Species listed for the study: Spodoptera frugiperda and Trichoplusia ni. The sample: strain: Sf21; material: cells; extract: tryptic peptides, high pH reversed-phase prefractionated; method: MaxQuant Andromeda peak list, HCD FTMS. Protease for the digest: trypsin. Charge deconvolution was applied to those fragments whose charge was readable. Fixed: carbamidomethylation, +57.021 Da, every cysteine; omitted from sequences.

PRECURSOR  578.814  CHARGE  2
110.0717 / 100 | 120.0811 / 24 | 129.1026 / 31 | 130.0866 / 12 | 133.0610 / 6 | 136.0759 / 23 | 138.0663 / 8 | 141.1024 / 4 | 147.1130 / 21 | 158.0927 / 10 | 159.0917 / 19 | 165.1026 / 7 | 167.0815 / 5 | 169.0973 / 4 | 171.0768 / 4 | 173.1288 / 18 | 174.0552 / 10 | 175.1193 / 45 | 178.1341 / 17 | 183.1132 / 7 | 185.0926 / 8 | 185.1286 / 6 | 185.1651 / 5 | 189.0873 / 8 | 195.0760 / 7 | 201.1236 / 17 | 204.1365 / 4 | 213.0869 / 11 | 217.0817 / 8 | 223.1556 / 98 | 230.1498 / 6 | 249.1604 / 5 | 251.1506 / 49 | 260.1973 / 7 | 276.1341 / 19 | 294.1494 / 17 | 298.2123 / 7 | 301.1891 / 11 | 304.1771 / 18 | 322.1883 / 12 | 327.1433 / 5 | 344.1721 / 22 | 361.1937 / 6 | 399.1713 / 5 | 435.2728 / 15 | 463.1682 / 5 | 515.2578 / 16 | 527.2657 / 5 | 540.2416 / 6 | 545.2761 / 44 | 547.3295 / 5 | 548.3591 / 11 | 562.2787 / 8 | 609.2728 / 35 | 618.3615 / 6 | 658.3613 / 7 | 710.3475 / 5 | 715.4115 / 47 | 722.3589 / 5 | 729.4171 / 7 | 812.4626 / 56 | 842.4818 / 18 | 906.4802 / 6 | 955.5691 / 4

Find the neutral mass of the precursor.
First m/z − 1.00728, then × 2: 1155.613 Da.

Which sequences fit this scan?
1) HIAIIPSMM[Oxidation]K (prob. 0.95)

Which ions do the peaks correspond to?
110.0717 → H immonium
223.1556 → a_2
251.1506 → b_2
545.2761 → y_5-CH4SO
609.2728 → y_5
129.1026 → y_1-H2O
147.1130 → y_1
304.1771 → b_3-H2O
842.4818 → y_8-CH4SO
294.1494 → y_2
435.2728 → b_4
322.1883 → b_3
130.0866 → y_1-NH3
548.3591 → b_5
658.3613 → y_6-CH4SO
298.2123 → internal IAI
230.1498 → y_2-CH4SO
906.4802 → y_8
361.1937 → y_3-CH4SO
463.1682 → internal PSMM[Oxidation]
722.3589 → y_6
955.5691 → y_9-CH4SO

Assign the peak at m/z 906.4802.
The signal at m/z 906.4802 corresponds to y_8, namely the last 8 residues (AIIPSMMK), charge 1+.